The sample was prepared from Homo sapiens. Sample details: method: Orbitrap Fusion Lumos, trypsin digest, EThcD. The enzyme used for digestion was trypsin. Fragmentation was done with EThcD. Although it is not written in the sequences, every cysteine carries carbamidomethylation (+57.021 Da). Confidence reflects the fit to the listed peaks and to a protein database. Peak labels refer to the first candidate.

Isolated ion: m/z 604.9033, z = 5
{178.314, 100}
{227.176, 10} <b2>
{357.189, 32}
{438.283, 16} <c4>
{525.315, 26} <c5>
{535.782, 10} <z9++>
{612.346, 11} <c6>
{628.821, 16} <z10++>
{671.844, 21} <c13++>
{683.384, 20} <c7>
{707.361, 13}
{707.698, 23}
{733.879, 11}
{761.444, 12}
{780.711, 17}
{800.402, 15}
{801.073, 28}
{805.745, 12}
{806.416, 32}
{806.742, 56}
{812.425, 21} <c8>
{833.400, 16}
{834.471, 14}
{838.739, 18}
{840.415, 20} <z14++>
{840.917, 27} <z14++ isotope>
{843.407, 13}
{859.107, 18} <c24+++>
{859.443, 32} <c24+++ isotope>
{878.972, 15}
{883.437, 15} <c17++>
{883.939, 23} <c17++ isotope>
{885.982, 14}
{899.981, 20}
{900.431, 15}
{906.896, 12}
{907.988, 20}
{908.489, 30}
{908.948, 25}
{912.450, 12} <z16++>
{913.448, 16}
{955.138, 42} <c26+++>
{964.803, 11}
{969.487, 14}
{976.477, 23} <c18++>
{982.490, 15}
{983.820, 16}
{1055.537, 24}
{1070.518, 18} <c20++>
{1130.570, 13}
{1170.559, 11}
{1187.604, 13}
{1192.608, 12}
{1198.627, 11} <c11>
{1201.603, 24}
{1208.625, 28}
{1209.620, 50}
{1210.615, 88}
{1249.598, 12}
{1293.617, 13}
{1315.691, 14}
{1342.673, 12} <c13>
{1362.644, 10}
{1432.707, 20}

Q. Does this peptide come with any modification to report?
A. No reportable modification.

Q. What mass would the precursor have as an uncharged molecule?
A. The m/z less the proton mass (1.00728), all multiplied by 5, is 3019.480 Da.

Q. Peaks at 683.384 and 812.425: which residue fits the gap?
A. The two peaks differ by 129.041; this matches glutamate (E), residue mass 129.043.

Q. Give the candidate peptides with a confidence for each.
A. LIGHSSAECILSGNTAHWSTKPPICQR
Match confidence: confident
Other candidates: n/a